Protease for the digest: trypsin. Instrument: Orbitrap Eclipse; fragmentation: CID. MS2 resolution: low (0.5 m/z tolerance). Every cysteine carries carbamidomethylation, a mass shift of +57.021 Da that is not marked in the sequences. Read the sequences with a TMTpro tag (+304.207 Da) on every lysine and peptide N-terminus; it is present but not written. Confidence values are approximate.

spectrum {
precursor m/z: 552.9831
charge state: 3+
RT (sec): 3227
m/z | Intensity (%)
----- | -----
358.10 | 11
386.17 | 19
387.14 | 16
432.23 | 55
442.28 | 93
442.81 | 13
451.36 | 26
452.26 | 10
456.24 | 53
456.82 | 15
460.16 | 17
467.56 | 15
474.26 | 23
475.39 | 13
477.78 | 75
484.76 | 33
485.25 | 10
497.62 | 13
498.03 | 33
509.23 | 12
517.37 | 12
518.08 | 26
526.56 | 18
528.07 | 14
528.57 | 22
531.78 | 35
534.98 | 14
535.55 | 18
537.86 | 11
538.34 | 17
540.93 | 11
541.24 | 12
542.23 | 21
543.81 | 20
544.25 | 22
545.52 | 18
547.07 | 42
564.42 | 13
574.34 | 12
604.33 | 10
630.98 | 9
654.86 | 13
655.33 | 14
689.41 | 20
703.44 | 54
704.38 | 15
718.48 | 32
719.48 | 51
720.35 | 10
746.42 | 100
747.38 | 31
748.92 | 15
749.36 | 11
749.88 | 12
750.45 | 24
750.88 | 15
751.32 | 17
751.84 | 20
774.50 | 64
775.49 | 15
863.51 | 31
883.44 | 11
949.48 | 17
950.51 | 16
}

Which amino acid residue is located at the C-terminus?
Arginine, written R.

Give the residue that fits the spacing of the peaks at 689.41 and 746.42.
A gap of 57.01 fits glycine (G), residue mass 57.02.

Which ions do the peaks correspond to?
432.23 (y4); 689.41 (y7 +GSI); 746.42 (y8 +G); 883.44 (y9 +H); 442.28 (y9²⁺); 477.78 (y10²⁺ +A); 542.23 (y11²⁺ +E); 574.34 (b3 +GIV); 703.44 (b4 +E); 774.50 (b5 +A); 456.24 (b6²⁺ +H); 484.76 (b7²⁺ +G); 547.07 (prec-H2O³⁺); 704.38 (b4 13C); 747.38 (y8 13C); 775.49 (b5 13C)

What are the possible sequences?
GIVEAHGGSITVGR, probability 99%